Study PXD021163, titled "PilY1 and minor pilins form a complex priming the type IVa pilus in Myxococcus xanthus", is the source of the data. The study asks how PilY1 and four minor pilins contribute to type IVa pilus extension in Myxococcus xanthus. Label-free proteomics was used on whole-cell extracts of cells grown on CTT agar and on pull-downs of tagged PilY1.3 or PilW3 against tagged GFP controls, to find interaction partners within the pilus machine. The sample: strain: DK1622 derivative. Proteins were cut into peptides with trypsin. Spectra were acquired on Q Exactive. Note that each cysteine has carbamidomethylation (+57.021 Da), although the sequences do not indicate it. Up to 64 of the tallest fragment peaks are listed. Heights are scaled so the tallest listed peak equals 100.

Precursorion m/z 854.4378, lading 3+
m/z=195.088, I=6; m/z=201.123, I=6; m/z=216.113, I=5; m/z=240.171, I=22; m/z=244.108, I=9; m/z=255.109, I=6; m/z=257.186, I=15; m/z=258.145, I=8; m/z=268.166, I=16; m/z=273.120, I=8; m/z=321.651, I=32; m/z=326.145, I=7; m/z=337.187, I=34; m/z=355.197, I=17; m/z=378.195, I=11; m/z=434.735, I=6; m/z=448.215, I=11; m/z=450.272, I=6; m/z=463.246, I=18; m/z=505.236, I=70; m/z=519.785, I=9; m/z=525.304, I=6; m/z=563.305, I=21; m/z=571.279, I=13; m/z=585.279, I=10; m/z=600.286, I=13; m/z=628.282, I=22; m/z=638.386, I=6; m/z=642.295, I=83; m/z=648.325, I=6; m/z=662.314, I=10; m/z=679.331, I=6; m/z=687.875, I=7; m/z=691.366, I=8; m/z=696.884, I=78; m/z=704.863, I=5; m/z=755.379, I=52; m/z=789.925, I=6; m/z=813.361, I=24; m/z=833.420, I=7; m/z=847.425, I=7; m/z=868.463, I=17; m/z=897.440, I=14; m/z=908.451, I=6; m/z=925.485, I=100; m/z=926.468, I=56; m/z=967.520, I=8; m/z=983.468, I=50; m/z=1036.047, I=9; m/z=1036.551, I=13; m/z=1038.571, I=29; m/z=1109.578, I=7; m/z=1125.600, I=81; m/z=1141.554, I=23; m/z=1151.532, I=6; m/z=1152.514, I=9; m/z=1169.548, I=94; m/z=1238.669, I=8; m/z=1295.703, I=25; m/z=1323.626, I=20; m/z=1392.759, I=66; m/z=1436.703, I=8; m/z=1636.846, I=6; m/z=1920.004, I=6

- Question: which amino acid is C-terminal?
  Arginine (R).

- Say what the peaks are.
  y4 at 448.22, y5 at 505.24, y6 at 642.30, y6²⁺ at 321.65, y7 at 755.38, y7²⁺ at 378.20, y8 at 868.46, y8²⁺ at 434.74, y9 at 925.49, y9²⁺ at 463.25, y10 at 1038.57, y10²⁺ at 519.79, y11 at 1125.60, y11²⁺ at 563.31, y13 at 1295.70, y14 at 1392.76, y14²⁺ at 696.88, y15²⁺ at 789.93, y19²⁺ at 967.52, y20²⁺ at 1036.05, y21²⁺ at 1109.58, b3 at 273.12, b6 at 628.28, b8 at 813.36, b10 at 983.47, b11 at 1169.55, b11²⁺ at 585.28, b13 at 1323.63, b13²⁺ at 662.31, b14 at 1436.70, b17²⁺ at 847.43, b19 at 1920.00, y14-H2O²⁺ at 687.88, b3-H2O at 255.11, b4-H2O at 326.15, b11-H2O at 1151.53, b11-NH3 at 1152.51, a6 at 600.29, a11 at 1141.55, int(HG) at 195.09, int(IS) at 201.12, int(GW-CO) at 216.11, int(GW) at 244.11, int(GIS) at 258.15, int(PGI) at 268.17, int(PGIS) at 355.20, int(PGISLG) at 525.30, y20²⁺ iso1 at 1036.55

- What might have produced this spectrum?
  GNTAFHGQIGWPGISLGLLHGGSER
Confidence in the match: 99%

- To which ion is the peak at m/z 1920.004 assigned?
  The peak at m/z 1920.004 belongs to b19, i.e. the first 19 residues (GNTAFHGQIGWPGISLGLL), charge 1+.

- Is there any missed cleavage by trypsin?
  There are none.

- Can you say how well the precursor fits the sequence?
  Using the theoretical m/z of 854.4384, one obtains an error of -0.8 ppm.